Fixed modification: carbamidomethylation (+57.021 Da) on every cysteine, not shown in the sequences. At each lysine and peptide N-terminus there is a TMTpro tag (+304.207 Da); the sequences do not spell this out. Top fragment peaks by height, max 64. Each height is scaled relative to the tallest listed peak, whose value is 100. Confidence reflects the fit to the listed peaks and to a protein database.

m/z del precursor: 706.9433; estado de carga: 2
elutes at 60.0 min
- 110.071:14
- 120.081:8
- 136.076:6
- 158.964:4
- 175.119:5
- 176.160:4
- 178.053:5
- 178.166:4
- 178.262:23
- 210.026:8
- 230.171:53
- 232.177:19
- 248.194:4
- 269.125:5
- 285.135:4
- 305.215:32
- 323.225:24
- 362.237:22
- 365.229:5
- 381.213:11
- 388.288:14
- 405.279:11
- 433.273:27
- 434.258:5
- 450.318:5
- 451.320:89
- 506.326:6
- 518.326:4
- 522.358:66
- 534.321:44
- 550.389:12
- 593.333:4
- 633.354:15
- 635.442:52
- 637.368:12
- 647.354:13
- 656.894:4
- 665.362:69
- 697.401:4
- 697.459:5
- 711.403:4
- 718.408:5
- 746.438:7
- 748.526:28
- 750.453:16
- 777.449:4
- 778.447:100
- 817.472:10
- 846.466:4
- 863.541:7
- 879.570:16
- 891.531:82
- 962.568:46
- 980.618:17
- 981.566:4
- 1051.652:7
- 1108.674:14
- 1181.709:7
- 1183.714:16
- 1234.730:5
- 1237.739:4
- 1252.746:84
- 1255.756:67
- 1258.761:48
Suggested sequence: GATMLLAK
Reliability: 0.99
PTMs: only the fixed ones
Chemical formula: C51[13C]14H115N11[15N]4O16S
Theoretical neutral mass: 1411.8718 Da
Precursor mass error: +0.2 ppm
Share of listed intensity explained: 58%
Backbone bonds with an ion: 7 of 7
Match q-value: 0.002
Taxon: Mus musculus
Residues whose order the peaks leave open: none
What each peak is: 451.320: y1 +K, 522.358: y2 +A, 635.442: y3 +L, 748.526: y4 +L, 879.570: y5 +M, 980.618: y6 +T, 1051.652: y7 +A, 362.237: b1 +G, 433.273: b2 +A, 534.321: b3 +T, 665.362: b4 +M, 778.447: b5 +L, 891.531: b6 +L, 962.568: b7 +A, 647.354: b4-H2O, 405.279: a2, 506.326: a3, 637.368: a4, 750.453: a5, 863.541: a6, 305.215: intact tag

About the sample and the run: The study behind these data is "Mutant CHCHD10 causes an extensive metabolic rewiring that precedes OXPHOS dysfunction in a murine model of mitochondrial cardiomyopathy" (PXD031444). Sample from Mus musculus. Experimental condition: material: heart. Cleaved with trypsin. Fragmentation: HCD; instrument: Orbitrap Fusion Lumos.